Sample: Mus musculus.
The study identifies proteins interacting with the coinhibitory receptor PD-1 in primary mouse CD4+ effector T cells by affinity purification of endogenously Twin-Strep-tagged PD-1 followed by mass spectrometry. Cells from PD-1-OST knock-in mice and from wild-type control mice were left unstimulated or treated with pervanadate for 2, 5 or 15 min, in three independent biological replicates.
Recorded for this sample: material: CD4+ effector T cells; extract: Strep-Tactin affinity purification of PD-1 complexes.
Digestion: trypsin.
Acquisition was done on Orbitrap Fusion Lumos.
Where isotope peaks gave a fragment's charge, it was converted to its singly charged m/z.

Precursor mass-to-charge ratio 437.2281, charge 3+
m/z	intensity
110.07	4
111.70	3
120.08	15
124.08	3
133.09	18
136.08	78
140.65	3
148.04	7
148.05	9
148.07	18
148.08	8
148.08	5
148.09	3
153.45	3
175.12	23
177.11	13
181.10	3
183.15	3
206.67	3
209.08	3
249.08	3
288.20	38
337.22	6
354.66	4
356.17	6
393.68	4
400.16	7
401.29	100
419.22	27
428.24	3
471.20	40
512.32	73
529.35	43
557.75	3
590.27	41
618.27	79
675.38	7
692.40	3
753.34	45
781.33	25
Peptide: N[+0.9840]FHAFYQLLR
Estimated confidence: firm, 98%
Competing matches: n/a
Modifications: deamidation on N1 | Chemical formula: C63H88N16O15 | Error: +0.7 ppm | Intensity explained: 80% | Residues the ladder does not order: N1-H3
Fragment annotation: immonium H 110.07, immonium F 120.08, immonium Y 136.08, y1 175.12, y2 288.20, int(FHA) 356.17, b3 400.16, y3 401.29, b4 471.20, y4-NH3 512.32, y4 529.35, a5 590.27, b5 618.27, y5-NH3 675.38, y5 692.40, a6 753.34, b6 781.33